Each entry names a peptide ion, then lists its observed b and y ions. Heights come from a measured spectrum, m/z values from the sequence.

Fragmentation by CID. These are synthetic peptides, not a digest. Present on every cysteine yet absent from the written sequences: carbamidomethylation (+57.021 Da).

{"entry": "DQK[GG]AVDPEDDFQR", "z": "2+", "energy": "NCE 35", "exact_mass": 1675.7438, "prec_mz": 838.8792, "peaks": [[906.395, 999, "y7"], [1021.422, 639, "y8"], [771.363, 470, "b6"], [717.336, 290, "y11^2+"], [1191.528, 290, "y10"], [656.336, 280, "b5"], [1120.491, 250, "y9"], [486.231, 150, "b3"], [557.268, 100, "b4"], [565.273, 90, "y4"], [781.366, 70, "y12^2+"], [450.246, 60, "y3"], [680.300, 60, "y5"], [1112.485, 50, "b9"], [1227.512, 40, "b10"], [997.458, 30, "b8"], [1502.639, 30, "b12"], [809.342, 20, "y6"], [1374.581, 10, "b11"], [1433.666, 10, "y11"]]}

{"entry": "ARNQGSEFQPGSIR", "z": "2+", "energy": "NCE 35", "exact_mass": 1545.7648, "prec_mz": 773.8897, "peaks": [[1018.470, 999, "b9"], [529.309, 819, "y5"], [804.436, 619, "y7"], [743.343, 569, "b7"], [1077.532, 360, "y10"], [1319.634, 320, "y12"], [1372.660, 210, "b13"], [890.411, 180, "b8"], [657.368, 160, "y6"], [1020.511, 160, "y9"], [738.371, 140, "y13^2+"], [933.479, 130, "y8"], [1205.591, 110, "y11"], [1259.576, 90, "b12"], [470.247, 70, "b4"], [342.188, 60, "b3"], [614.300, 60, "b6"], [1172.544, 60, "b11"], [288.203, 40, "y2"], [375.235, 40, "y3"], [432.257, 40, "y4"], [527.268, 40, "b5"], [228.146, 30, "b2"], [586.776, 30, "b11^2+"], [603.299, 30, "y11^2+"], [630.292, 30, "b12^2+"], [660.321, 30, "y12^2+"], [372.175, 20, "b7^2+"], [467.243, 20, "y8^2+"], [509.739, 20, "b9^2+"], [510.759, 20, "y9^2+"], [686.834, 20, "b13^2+"], [558.265, 10, "b10^2+"], [1115.523, 10, "b10"]]}

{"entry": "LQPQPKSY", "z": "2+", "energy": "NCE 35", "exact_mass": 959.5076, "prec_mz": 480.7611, "peaks": [[719.372, 999, "y6"], [242.150, 420, "b2"], [360.190, 130, "y6^2+"], [494.261, 40, "y4"], [390.224, 30, "b7^2+"], [182.081, 20, "y1"], [467.261, 20, "b4"], [779.441, 20, "b7"], [424.219, 10, "y7^2+"]]}

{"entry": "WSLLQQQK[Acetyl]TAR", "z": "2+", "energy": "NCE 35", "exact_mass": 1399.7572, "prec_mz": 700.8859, "peaks": [[901.485, 999, "y7"], [773.426, 739, "y6"], [1014.569, 450, "y8"], [645.368, 420, "y5"], [564.330, 410, "y9^2+"], [517.309, 320, "y4"], [347.204, 240, "y3"], [884.462, 200, "b7"], [628.345, 190, "b5"], [756.404, 160, "b6"], [500.287, 150, "b4"], [1127.653, 150, "y9"], [1054.568, 130, "b8"], [387.203, 110, "b3"], [507.788, 100, "y8^2+"], [451.246, 80, "y7^2+"], [607.846, 80, "y10^2+"], [246.156, 70, "y2"], [1226.653, 70, "b10"], [1155.616, 50, "b9"], [1214.685, 50, "y10"], [274.119, 40, "b2"]]}

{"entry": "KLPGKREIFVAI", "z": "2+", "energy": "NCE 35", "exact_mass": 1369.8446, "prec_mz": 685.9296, "peaks": [[565.340, 999, "y10^2+"], [620.382, 739, "b11^2+"], [1129.673, 549, "y10"], [584.864, 539, "b10^2+"], [621.882, 290, "y11^2+"], [922.583, 70, "b8"], [1242.757, 70, "y11"], [242.186, 60, "b2"], [535.329, 50, "b9^2+"], [847.504, 50, "y7"], [562.360, 30, "y5"], [809.499, 30, "b7"], [1032.620, 30, "y9"], [1069.652, 30, "b9"], [339.239, 20, "b3"], [424.255, 20, "y7^2+"], [449.276, 20, "y4"], [461.795, 20, "b8^2+"], [1168.720, 20, "b10"], [396.261, 10, "b4"], [524.355, 10, "b5"], [975.599, 10, "y8"]]}

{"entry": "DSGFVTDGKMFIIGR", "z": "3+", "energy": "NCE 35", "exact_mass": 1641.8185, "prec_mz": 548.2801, "peaks": [[618.842, 999, "y11^2+"], [720.887, 709, "y13^2+"], [569.308, 659, "y10^2+"], [692.376, 300, "y12^2+"], [458.309, 290, "y4"], [345.224, 270, "y3"], [506.225, 230, "b5"], [407.156, 210, "b4"], [593.266, 160, "b11^2+"], [605.377, 140, "y5"], [649.808, 140, "b12^2+"], [518.784, 130, "y9^2+"], [461.271, 120, "y8^2+"], [706.350, 110, "b13^2+"], [232.140, 70, "y2"], [519.732, 70, "b10^2+"], [303.192, 60, "y5^2+"], [175.119, 50, "y1"], [203.066, 50, "b2"], [736.417, 50, "y6"], [907.416, 50, "b9"], [1038.456, 50, "b10"], [260.088, 40, "b3"], [368.712, 40, "y6^2+"], [607.272, 40, "b6"], [1185.525, 30, "b11"], [229.658, 20, "y4^2+"], [454.211, 20, "b9^2+"], [764.403, 20, "y14^2+"], [864.512, 20, "y7"], [432.760, 10, "y7^2+"], [779.321, 10, "b8"]]}

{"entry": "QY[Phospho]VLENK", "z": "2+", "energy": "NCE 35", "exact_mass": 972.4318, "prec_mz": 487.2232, "peaks": [[390.198, 999, "y3"], [261.156, 989, "y2"], [503.282, 719, "y4"], [372.096, 400, "b2"], [713.291, 380, "b5"], [602.351, 300, "y5"], [584.248, 80, "b4"], [471.164, 60, "b3"], [845.380, 50, "y6"], [827.333, 40, "b6"], [147.113, 30, "y1"], [423.194, 20, "y6^2+"]]}

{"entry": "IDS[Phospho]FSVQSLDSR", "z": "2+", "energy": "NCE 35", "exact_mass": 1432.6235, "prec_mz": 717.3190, "peaks": [[577.294, 999, "y5"], [705.353, 985, "y6"], [891.453, 623, "y8"], [262.151, 420, "y2"], [804.421, 362, "y7"], [377.178, 333, "y3"], [490.262, 290, "y4"], [1172.487, 217, "b10"], [1038.521, 159, "y9"], [396.117, 145, "b3"], [543.185, 145, "b4"], [857.344, 145, "b7"], [630.217, 116, "b5"], [603.264, 101, "y10^2+"], [1205.520, 101, "y10"], [229.118, 72, "b2"], [446.230, 72, "y8^2+"], [944.376, 43, "b8"], [1057.460, 43, "b9"], [1259.519, 43, "b11"], [519.764, 29, "y9^2+"], [729.286, 29, "b6"], [1320.547, 29, "y11"]]}

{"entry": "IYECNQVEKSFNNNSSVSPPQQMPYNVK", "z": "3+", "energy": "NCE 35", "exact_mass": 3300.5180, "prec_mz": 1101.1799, "peaks": [[1201.603, 999, "y10"], [1288.635, 739, "y11"], [601.305, 709, "y10^2+"], [620.340, 440, "y5"], [1341.600, 440, "b23^2+"], [1050.968, 360, "b18^2+"], [1069.502, 240, "y19^2+"], [1007.498, 210, "y8"], [644.821, 200, "y11^2+"], [1276.080, 200, "b22^2+"], [751.381, 170, "y6"], [1036.440, 140, "b8"], [1198.071, 130, "y21^2+"], [1578.214, 130, "b27^2+"], [879.439, 100, "y7"], [914.402, 100, "b15^2+"], [1387.704, 90, "y12"], [907.398, 80, "b7"], [1398.636, 80, "b11"], [1474.736, 80, "y13"], [1512.679, 80, "b12"], [1133.550, 70, "y20^2+"], [1212.050, 70, "b21^2+"], [957.918, 60, "b16^2+"], [1025.986, 60, "y18^2+"], [1247.605, 60, "y22^2+"], [1448.671, 60, "y25^2+"], [582.771, 50, "b9^2+"], [952.452, 50, "y17^2+"], [1164.535, 50, "b9"], [1528.679, 50, "b26^2+"], [1561.768, 50, "y14"], [552.779, 40, "y9^2+"], [1251.567, 40, "b10"], [1368.656, 40, "y24^2+"], [895.431, 30, "y16^2+"], [1626.722, 30, "b13"], [1740.765, 30, "b14"], [1827.797, 30, "b15"], [360.224, 20, "y3"], [680.271, 20, "b5"], [694.356, 20, "y12^2+"], [737.872, 20, "y13^2+"], [781.388, 20, "y14^2+"], [808.329, 20, "b6"], [813.865, 20, "b13^2+"], [870.886, 20, "b14^2+"], [1104.551, 20, "y9"], [1148.021, 20, "b20^2+"], [1390.126, 20, "b24^2+"], [1471.658, 20, "b25^2+"], [523.287, 10, "y4"], [838.409, 10, "y15^2+"], [1311.635, 10, "y23^2+"], [1675.811, 10, "y15"]]}